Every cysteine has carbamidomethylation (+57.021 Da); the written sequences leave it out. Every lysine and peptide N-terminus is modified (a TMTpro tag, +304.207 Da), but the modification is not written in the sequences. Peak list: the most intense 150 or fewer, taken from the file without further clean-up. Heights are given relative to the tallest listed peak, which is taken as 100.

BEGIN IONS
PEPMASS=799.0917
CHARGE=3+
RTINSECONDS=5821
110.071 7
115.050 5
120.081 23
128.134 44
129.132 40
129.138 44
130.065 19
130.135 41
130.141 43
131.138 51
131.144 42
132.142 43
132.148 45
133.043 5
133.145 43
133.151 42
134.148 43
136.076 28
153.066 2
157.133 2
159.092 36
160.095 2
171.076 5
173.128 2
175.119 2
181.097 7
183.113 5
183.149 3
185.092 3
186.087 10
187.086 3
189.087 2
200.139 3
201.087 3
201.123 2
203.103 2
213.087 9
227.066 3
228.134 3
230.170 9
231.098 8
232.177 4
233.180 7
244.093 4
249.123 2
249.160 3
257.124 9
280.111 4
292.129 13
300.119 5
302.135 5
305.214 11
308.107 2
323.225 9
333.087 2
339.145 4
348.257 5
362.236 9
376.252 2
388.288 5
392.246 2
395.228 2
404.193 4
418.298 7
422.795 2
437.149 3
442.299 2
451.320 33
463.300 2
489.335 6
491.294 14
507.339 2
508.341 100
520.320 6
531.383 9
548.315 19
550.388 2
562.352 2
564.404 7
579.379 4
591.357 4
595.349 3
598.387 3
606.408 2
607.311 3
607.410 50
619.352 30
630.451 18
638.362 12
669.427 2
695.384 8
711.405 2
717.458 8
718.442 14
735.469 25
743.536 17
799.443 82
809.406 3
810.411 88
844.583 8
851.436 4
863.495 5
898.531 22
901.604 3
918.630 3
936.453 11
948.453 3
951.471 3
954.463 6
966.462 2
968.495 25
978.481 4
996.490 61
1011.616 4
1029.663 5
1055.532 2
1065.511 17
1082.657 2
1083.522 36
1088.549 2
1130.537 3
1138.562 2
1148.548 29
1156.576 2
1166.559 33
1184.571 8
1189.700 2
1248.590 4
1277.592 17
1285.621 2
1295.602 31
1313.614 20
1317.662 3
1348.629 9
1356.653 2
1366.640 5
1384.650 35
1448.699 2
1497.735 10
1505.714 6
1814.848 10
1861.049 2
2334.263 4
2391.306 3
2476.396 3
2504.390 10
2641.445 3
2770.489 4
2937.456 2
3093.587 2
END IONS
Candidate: WFGDWSTEALYQVGK
Match confidence: 0.99
Mods: only the fixed ones
Formula: C101[13C]14H165N21[15N]4O30
Mass error: +1.1 ppm
Intensity explained: 70%
Precursor neutral mass: 2394.253 Da
Peptide ends: one end was not made by the enzyme
Identified fragments:
  451.320 y1
  508.341 y2
  607.410 y3
  735.469 y4
  898.531 y5
  1011.616 y6
  1082.657 y7
  491.294 b1
  638.362 b2
  695.384 b3
  810.411 b4
  996.490 b5
  1083.522 b6
  1184.571 b7
  1313.614 b8
  1384.650 b9
  1497.735 b10
  717.458 y4-H2O
  718.442 y4-NH3
  978.481 b5-H2O
  1065.511 b6-H2O
  1166.559 b7-H2O
  1295.602 b8-H2O
  1366.640 b9-H2O
  463.300 a1
  968.495 a5
  1055.532 a6
  1156.576 a7
  1285.621 a8
  1356.653 a9
  171.076 internal ST-H2O
  189.087 internal ST
  200.139 internal QV-CO
  201.087 internal EA
  203.103 internal TE-CO
  213.087 internal TE-H2O
  228.134 internal QV
  231.098 internal TE
  292.129 internal YQ
  302.135 internal TEA
  120.081 immonium F
  136.076 immonium Y
  159.092 immonium W
  305.214 tag ion
  128.134 reporter ion
  129.132 reporter ion
  129.138 reporter ion
  130.135 reporter ion
  130.141 reporter ion
  131.138 reporter ion
  131.144 reporter ion
  132.142 reporter ion
  132.148 reporter ion
  133.145 reporter ion
  133.151 reporter ion
  134.148 reporter ion
  160.095 immonium W isotope

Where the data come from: Material from Rattus norvegicus was analysed. Proteins were proteolysed with trypsin. MS instrument: Q Exactive HF.